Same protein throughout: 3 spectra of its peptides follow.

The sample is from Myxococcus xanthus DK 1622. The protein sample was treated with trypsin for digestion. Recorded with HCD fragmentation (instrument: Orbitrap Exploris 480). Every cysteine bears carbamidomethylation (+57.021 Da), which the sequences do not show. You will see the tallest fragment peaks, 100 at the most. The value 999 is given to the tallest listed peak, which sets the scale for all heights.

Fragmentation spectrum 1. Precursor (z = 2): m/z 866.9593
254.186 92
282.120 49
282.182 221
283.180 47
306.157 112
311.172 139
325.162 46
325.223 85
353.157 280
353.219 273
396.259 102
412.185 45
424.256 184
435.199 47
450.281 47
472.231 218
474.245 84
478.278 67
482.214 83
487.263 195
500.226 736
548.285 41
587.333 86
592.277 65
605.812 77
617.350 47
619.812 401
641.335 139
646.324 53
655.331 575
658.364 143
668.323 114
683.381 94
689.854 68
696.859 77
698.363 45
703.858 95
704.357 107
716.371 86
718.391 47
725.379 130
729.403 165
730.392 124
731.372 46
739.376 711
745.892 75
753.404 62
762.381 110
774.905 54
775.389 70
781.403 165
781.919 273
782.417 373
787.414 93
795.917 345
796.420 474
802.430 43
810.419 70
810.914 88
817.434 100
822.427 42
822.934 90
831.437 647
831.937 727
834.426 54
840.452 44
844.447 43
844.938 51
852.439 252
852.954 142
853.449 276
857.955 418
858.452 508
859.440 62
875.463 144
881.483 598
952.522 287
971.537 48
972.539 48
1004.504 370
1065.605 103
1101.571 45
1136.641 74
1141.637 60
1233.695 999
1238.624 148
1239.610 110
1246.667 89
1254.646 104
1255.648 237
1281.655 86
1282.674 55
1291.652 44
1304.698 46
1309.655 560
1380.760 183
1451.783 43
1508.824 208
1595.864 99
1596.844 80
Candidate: HSGAFPALAPTPVPGASR
Est. probability: 99%
Assignments: 1233.695 (y13), 500.226 (b5), 881.483 (y9), 858.452 (p-NH3^2), 857.955 (p-H2O^2), 952.522 (y10), 353.157 (b4), 853.449 (b9+i), 353.219 (internal PALA), 852.439 (b9), 282.182 (internal PAL), 472.231 (a5), 1508.824 (y16), 487.263 (y5), 1380.760 (y14), 781.403 (b8), 668.323 (b7), 1065.605 (y11), 1595.864 (y17), 683.381 (y7), 1246.667 (b13), 482.214 (b5-H2O), 1136.641 (y12), 753.404 (a8), 834.426 (b9-H2O), 282.120 (b3), 617.350 (y13^2), 325.162 (a4)

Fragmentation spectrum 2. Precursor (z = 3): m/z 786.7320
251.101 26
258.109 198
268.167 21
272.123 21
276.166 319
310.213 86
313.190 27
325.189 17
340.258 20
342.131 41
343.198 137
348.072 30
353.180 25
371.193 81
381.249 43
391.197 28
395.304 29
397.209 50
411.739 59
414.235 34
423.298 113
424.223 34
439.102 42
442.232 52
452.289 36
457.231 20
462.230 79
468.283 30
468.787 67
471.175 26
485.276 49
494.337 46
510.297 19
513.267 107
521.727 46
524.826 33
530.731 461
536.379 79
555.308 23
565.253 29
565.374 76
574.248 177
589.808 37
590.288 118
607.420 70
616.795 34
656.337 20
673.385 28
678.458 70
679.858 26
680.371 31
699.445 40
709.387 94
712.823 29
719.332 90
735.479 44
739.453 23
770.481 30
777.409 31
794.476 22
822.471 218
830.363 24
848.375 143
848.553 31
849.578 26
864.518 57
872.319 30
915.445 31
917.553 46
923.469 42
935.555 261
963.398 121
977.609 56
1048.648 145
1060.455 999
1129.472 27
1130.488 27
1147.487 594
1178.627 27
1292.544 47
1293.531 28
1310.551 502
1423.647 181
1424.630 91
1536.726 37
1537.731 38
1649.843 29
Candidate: AEGLAAPVLLLYSPDEEQADTR
Est. probability: 99%
Assignments: 1060.455 (y9), 1147.487 (y10), 1310.551 (y11), 530.731 (y9^2), 276.166 (y2), 935.555 (b10), 822.471 (b9), 258.109 (b3), 1423.647 (y12), 574.248 (y10^2), 1048.648 (b11), 848.375 (y7), 343.198 (a4), 963.398 (y8), 590.288 (y5), 423.298 (internal PVLL), 513.267 (b6), 709.387 (b8), 719.332 (y6), 310.213 (internal PVL), 371.193 (b4), 462.230 (y4), 536.379 (internal PVLLL), 442.232 (b5), 485.276 (a6), 1292.544 (y11-H2O), 917.553 (b10-H2O), 521.727 (y9-H2O^2), 381.249 (internal APVL), 923.469 (y16^2), 342.131 (internal PDE), 699.445 (internal PVLLLY), 1537.731 (y13+i), 1536.726 (y13), 414.235 (a5), 424.223 (b5-H2O), 391.197 (y3), 1293.531 (y11-NH3), 313.190 (internal GLAA), 1129.472 (y10-H2O), 471.175 (internal PDEE), 251.101 (internal YS), 353.180 (b4-H2O), 830.363 (y7-H2O), 794.476 (a9), 268.167 (internal APV), 340.258 (internal LLL)

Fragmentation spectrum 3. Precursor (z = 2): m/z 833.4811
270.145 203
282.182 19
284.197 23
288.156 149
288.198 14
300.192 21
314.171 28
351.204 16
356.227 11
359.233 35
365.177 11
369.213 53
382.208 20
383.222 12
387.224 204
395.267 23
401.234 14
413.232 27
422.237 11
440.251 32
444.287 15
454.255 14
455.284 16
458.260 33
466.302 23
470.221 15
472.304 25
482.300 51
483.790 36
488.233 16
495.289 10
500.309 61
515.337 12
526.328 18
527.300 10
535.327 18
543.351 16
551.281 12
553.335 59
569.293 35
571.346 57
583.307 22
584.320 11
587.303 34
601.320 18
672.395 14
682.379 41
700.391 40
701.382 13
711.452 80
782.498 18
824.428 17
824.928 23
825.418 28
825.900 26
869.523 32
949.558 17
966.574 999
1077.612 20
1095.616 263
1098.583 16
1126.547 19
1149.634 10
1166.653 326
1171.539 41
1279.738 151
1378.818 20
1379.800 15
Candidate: SSIVLAEPSAPVAGVLR
Est. probability: 99%
Assignments: 966.574 (y10), 1166.653 (y12), 1095.616 (y11), 387.224 (b4), 270.145 (b3-H2O), 1279.738 (y13), 288.156 (b3), 711.452 (y7), 500.309 (b5), 553.335 (b6-H2O), 571.346 (b6), 369.213 (b4-H2O), 482.300 (b5-H2O), 682.379 (b7-H2O), 700.391 (b7), 483.790 (y10^2), 869.523 (y9), 314.171 (internal LAE), 284.197 (internal VLA), 300.192 (internal SIV), 1378.818 (y14), 1077.612 (y11-H2O), 282.182 (internal SIV-H2O), 543.351 (a6), 672.395 (a7), 1149.634 (y12-NH3)

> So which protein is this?
Response regulator/GGDEF domain protein (MXAN_5340, Q1D1I3).

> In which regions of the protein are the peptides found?
SSIVLAEPSAPVAGVLR (2-18), AEGLAAPVLLLYSPDEEQADTR (68-89), HSGAFPALAPTPVPGASR (351-368).

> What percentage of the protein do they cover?
In residues: 57 of 546, or 10%.